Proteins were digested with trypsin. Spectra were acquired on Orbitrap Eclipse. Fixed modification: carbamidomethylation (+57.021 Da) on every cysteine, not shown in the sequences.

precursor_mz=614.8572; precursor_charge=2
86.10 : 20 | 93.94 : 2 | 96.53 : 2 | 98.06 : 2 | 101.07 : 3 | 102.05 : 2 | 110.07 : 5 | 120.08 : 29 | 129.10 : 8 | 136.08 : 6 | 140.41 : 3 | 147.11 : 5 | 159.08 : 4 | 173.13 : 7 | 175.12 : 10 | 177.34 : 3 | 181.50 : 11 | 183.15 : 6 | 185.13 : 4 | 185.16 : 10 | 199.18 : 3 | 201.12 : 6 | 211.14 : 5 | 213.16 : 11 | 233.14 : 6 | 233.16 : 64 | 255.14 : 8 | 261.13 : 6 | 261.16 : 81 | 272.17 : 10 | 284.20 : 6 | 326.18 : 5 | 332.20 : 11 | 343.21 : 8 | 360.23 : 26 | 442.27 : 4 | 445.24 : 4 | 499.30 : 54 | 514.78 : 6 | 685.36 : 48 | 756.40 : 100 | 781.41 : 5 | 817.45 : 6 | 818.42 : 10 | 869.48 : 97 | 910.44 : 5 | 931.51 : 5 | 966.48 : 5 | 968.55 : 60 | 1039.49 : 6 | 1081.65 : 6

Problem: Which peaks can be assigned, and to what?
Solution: 86.10 immonium L/I, 120.08 immonium F, 175.12 y1, 185.13 LA internal, 185.16 LV-CO internal, 213.16 LV internal, 233.16 a2, 255.14 y2-NH3, 261.16 b2, 272.17 y2, 284.20 VLA internal, 326.18 y3-NH3, 343.21 y3, 360.23 b3, 442.27 y4, 499.30 y5, 685.36 y7, 756.40 y8, 869.48 y9, 968.55 y10

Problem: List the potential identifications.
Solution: FLVLAADGVAPR 99%

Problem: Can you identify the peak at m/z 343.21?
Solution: m/z 343.21 is y3: the last 3 residues (APR), charge 1+.

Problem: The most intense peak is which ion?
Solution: m/z 756.40: y8, the last 8 residues (AADGVAPR), charge 1+.

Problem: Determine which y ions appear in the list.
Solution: y1, y2, y3, y4, y5, y7, y8, y9 and y10.

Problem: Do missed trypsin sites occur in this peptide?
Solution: No, none.